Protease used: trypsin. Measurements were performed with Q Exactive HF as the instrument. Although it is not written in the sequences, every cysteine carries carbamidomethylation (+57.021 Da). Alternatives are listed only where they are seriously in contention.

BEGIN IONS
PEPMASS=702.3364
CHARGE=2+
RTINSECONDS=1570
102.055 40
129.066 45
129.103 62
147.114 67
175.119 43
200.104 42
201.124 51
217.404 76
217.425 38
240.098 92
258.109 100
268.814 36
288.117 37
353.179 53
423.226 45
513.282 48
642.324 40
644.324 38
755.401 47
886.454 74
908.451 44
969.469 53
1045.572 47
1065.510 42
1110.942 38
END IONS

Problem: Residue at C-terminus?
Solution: Residue: lysine (K).

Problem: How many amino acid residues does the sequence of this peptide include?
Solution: Peptide length = 11 residues.

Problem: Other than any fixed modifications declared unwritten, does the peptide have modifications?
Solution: Yes, the peptide has oxidation on M4.

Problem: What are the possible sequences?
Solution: EQIM(+15.99)MLEHTQK
Estimated confidence: secure
Could also be: -

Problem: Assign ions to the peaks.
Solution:
102.055 a1
129.103 y1-H2O
147.114 y1
240.098 b2-H2O
258.109 b2
513.282 y4
642.324 y5
755.401 y6
886.454 y7
1065.510 b9-CH4SO

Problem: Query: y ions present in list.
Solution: y1, y4, y5, y6 and y7.

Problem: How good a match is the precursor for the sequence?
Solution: Referenced to the computed m/z of 702.3365, the error is -0.2 ppm.

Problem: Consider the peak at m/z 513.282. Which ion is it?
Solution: At m/z 513.282: y4, corresponding to the last 4 residues (HTQK), charge 1+.

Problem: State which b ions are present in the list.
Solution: b2.